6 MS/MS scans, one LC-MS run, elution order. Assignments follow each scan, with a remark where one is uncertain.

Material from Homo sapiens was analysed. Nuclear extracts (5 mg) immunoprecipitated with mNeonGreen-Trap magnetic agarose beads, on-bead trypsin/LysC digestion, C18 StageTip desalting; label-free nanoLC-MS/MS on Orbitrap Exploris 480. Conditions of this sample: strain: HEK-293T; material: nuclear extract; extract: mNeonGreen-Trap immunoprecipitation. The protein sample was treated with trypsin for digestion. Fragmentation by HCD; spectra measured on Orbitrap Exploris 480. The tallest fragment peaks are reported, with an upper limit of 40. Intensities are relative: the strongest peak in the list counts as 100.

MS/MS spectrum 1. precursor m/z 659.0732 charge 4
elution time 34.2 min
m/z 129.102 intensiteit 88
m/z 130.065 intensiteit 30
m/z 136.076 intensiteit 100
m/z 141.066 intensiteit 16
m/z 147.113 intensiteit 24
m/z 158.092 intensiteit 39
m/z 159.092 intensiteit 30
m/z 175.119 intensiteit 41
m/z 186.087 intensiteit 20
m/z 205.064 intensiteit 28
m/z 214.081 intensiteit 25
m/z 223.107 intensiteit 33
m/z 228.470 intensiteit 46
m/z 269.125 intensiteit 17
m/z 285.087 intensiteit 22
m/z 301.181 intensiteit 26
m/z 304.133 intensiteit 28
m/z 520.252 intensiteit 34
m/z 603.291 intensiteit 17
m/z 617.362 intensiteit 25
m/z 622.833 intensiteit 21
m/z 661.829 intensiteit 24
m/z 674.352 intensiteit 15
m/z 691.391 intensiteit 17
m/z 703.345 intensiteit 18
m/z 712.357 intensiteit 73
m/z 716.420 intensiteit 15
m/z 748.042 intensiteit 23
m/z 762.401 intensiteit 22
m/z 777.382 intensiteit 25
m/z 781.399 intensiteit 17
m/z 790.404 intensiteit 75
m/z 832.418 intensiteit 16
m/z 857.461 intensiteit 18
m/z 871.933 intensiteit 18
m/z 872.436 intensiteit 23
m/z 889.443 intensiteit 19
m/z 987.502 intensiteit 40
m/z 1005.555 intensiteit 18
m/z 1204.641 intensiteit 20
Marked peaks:
| m/z | ion |
|---|---|
| 136.076 | immonium Y |
| 141.066 | b2-CH4SO |
| 158.092 | y1-NH3 |
| 175.119 | y1 |
| 205.064 | b2 |
| 269.125 | PGN internal |
| 304.133 | b3 |
| 748.042 | y20^3+ |
| 857.461 | y7 |
| 889.443 | y15^2+ |
| 987.502 | y17^2+ |
| 1204.641 | y10 |
Top candidate: M(+15.99)GVSPGNPVDSHAYPHIQNSKQPR isolated at M+1 (prob. 0.90)
Modifications: oxidation on M1; Calculated monoisotopic mass: 2631.2612 Da; Bonds covered: 8 of 23; Precursor neutral mass: 2632.264 Da (M+1 peak)

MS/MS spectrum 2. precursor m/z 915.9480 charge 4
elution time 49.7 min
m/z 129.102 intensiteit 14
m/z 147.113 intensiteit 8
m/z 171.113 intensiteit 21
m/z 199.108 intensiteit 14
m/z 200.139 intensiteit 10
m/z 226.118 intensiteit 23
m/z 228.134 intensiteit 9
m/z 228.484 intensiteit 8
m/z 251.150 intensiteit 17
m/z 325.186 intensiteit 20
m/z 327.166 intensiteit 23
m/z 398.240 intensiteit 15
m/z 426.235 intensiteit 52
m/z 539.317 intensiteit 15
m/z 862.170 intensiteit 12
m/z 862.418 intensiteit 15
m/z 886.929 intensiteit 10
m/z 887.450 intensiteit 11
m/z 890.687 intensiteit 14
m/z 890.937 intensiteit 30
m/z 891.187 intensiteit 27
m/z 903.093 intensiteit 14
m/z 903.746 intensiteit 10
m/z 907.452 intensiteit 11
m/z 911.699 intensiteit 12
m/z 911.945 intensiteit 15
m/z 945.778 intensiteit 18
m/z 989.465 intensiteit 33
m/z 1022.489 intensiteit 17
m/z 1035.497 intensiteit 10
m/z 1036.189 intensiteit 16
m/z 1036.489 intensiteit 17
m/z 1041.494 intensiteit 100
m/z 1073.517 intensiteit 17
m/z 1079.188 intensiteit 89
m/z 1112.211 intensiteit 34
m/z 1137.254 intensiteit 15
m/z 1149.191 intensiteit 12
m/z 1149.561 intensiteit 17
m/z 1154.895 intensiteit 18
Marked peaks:
| m/z | ion |
|---|---|
| 129.102 | y1-H2O |
| 147.113 | y1 |
| 171.113 | a2 |
| 199.108 | b2 |
| 200.139 | QV-CO internal |
| 226.118 | PQ internal |
| 228.134 | QV internal |
| 325.186 | PQV internal |
| 327.166 | b3 |
| 398.240 | a4 |
| 426.235 | b4 |
| 539.317 | b5 |
| 886.929 | y16-NH3^2+ |
| 890.687 | y33^4+ |
| 890.937 | y33^4+ isotope |
| 891.187 | y33^4+ 2nd isotope |
| 911.699 | precursor-NH3^4+ |
| 911.945 | precursor-NH3^4+ isotope |
| 989.465 | y27^3+ |
| 1022.489 | y28^3+ |
| 1041.494 | y29^3+ |
| 1079.188 | y30^3+ |
| 1112.211 | y31^3+ |
| 1154.895 | y32^3+ |
Top candidate: TPQVIGVM(+15.99)QSQNSSAGNRGPRPLEQVT(-18.01)CYKCGEK (prob. 0.05) / TPQVIGVM(+15.99)QS(-18.01)QNSSAGNRGPRPLEQVTCYKCGEK (prob. 0.05) / TPQVIGVM(+15.99)QSQNS(-18.01)SAGNRGPRPLEQVTCYKCGEK (prob. 0.05) / TPQVIGVM(+15.99)QSQNSS(-18.01)AGNRGPRPLEQVTCYKCGEK (prob. 0.05) / other (prob. 0.80)
Precursor neutral mass: 3659.763 Da

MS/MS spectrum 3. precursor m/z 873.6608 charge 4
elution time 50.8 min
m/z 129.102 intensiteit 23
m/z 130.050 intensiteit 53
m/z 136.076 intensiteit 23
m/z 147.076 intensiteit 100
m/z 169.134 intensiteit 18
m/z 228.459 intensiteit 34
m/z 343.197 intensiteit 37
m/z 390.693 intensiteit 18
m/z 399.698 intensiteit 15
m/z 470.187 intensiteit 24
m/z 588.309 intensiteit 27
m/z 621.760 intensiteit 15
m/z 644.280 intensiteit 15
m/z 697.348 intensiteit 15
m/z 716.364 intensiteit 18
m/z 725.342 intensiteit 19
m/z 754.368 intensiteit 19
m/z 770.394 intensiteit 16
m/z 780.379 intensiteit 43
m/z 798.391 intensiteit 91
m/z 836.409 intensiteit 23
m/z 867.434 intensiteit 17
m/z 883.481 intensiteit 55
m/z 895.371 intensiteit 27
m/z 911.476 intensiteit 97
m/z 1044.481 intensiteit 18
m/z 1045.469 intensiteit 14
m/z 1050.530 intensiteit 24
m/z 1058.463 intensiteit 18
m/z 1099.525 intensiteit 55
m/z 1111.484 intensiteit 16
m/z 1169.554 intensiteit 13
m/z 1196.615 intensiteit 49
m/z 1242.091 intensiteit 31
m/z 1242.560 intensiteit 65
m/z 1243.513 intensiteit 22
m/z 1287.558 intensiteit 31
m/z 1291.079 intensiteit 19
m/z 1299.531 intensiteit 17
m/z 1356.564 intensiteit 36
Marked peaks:
| m/z | ion |
|---|---|
| 130.050 | y1-NH3 |
| 136.076 | immonium Y |
| 147.076 | y1 |
| 343.197 | y3 |
| 390.693 | b8-H2O^2+ |
| 399.698 | b8^2+ |
| 470.187 | PGAED internal |
| 697.348 | b7 |
| 770.394 | a8 |
| 780.379 | b8-H2O |
| 798.391 | b8 |
| 883.481 | a9 |
| 911.476 | b9 |
| 1099.525 | b22-H3PO4^2+ |
| 1196.615 | y11 |
| 1242.091 | y24-H3PO4^2+ |
| 1242.560 | y23^2+ |
| 1291.079 | y24^2+ |
Top candidate: RMTPPGGTLPGAEDVYGGSRDT(+79.97)PPHHGVQTPVQ (prob. 0.35) / RMTPPGGTLPGAEDVYGGS(+79.97)RDTPPHHGVQTPVQ (prob. 0.15) / RMTPPGGTLPGAEDVY(+79.97)GGSRDTPPHHGVQTPVQ (prob. 0.05) / other (prob. 0.45)
Precursor neutral mass: 3490.614 Da

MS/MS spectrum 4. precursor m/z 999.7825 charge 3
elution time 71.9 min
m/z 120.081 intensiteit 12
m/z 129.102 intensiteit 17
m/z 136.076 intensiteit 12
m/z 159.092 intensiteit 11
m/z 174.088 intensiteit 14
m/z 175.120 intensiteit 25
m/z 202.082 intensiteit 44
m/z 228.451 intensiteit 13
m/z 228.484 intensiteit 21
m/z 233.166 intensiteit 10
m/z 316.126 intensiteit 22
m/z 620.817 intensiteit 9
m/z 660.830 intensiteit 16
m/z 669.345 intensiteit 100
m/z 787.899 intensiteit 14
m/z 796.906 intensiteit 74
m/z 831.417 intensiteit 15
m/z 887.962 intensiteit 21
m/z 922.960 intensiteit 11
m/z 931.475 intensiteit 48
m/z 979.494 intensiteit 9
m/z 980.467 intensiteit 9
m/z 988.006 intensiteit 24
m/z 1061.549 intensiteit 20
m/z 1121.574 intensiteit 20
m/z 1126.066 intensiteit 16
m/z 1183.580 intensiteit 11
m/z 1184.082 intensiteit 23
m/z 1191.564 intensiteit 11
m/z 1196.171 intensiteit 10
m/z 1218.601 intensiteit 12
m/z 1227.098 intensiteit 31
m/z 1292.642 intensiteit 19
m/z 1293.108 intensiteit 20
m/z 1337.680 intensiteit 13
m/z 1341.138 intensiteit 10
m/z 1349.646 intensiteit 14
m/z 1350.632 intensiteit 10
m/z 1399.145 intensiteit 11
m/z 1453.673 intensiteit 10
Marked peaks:
| m/z | ion |
|---|---|
| 120.081 | immonium F |
| 136.076 | immonium Y |
| 174.088 | a2 |
| 175.120 | y1 |
| 202.082 | b2 |
| 316.126 | b3 |
| 620.817 | y11^2+ |
| 660.830 | y12-NH3^2+ |
| 669.345 | y12^2+ |
| 787.899 | y15-H2O^2+ |
| 796.906 | y15^2+ |
| 831.417 | y16-H3PO4^2+ |
| 887.962 | y17-H3PO4^2+ |
| 931.475 | y18-H3PO4^2+ |
| 980.467 | y18^2+ |
| 988.006 | y19-H3PO4^2+ |
| 1061.549 | y20-H3PO4^2+ |
| 1126.066 | y21-H3PO4^2+ |
| 1183.580 | y22-H3PO4^2+ |
| 1184.082 | y22-H3PO4^2+ isotope |
| 1227.098 | y23-H3PO4^2+ |
| 1337.680 | y12 |
| 1349.646 | y25-H3PO4^2+ |
Top candidate: NSNMSDEFISLS(+79.97)PGTPPSTLSSSSYRR (prob. 0.95)
Modifications: phosphorylation on S12; Calculated monoisotopic mass: 2996.3223 Da; Bonds covered: 7 of 26; Precursor neutral mass: 2996.326 Da

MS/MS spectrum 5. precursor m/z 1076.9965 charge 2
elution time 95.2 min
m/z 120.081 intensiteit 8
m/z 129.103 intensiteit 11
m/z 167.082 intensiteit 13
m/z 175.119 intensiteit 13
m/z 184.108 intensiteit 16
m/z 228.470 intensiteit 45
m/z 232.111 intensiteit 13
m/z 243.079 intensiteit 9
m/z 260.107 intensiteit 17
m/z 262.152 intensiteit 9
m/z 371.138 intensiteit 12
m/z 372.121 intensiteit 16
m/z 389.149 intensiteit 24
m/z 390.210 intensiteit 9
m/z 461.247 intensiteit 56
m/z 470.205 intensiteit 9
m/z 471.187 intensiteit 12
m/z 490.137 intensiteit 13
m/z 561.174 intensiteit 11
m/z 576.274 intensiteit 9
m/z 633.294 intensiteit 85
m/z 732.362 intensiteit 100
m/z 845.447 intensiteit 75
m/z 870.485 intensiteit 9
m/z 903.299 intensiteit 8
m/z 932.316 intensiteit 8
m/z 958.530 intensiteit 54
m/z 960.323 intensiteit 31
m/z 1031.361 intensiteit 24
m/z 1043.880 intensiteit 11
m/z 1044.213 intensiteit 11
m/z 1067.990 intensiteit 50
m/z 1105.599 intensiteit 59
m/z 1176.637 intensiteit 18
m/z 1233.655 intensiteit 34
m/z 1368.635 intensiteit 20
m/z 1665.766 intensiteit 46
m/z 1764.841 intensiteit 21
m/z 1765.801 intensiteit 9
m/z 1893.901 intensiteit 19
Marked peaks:
| m/z | ion |
|---|---|
| 120.081 | immonium F |
| 175.119 | y1 |
| 260.107 | VCG internal |
| 262.152 | y2 |
| 371.138 | E(-18.01)VCG internal |
| 390.210 | y3 |
| 461.247 | y4 |
| 576.274 | y5 |
| 633.294 | y6 |
| 732.362 | y7 |
| 845.447 | y8 |
| 903.299 | b8-NH3 |
| 958.530 | y9 |
| 960.323 | b9-NH3 |
| 1031.361 | b10-NH3 |
| 1067.990 | precursor-H2O^2+ |
| 1105.599 | y10 |
| 1176.637 | y11 |
| 1233.655 | y12 |
Top candidate: QM(+15.99)EVCE(-18.01)VCGAFLIVGDAQSR (prob. 0.45) / QM(+15.99)E(-18.01)VCEVCGAFLIVGDAQSR (prob. 0.40) / other (prob. 0.15)
Precursor neutral mass: 2151.978 Da

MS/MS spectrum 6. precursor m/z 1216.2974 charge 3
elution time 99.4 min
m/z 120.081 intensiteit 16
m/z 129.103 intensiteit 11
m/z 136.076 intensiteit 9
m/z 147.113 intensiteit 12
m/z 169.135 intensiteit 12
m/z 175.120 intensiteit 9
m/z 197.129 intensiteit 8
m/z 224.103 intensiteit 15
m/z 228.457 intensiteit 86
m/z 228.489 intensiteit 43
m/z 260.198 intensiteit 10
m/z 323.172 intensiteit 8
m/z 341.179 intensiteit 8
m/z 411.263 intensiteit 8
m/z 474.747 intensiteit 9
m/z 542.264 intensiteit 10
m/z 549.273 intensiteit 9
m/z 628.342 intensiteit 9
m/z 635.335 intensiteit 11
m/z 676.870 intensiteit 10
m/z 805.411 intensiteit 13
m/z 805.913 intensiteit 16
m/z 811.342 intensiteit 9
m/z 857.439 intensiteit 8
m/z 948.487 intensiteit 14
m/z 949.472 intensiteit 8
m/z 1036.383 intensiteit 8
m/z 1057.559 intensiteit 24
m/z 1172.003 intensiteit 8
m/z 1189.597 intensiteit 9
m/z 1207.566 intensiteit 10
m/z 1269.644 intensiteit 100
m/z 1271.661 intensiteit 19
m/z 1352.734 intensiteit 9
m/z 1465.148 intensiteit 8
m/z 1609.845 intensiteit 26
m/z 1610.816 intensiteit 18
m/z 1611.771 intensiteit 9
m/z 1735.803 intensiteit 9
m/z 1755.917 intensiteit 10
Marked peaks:
| m/z | ion |
|---|---|
| 120.081 | immonium F |
| 175.120 | y1 |
| 411.263 | PTVL internal |
| 542.264 | b5-H2O |
| 635.335 | y11^2+ |
| 805.411 | y15^2+ |
| 805.913 | y15^2+ isotope |
| 857.439 | b8 |
| 1057.559 | b10 |
| 1189.597 | y23^2+ |
| 1269.644 | y11 |
| 1609.845 | y15 |
Top candidate: ESFPVPTVLSPLPSPVVSSDPGSVPDGEVLQNELR isolated at M+2 (prob. 0.60) / other (prob. 0.40)
Precursor neutral mass: 3645.870 Da (M+2 peak)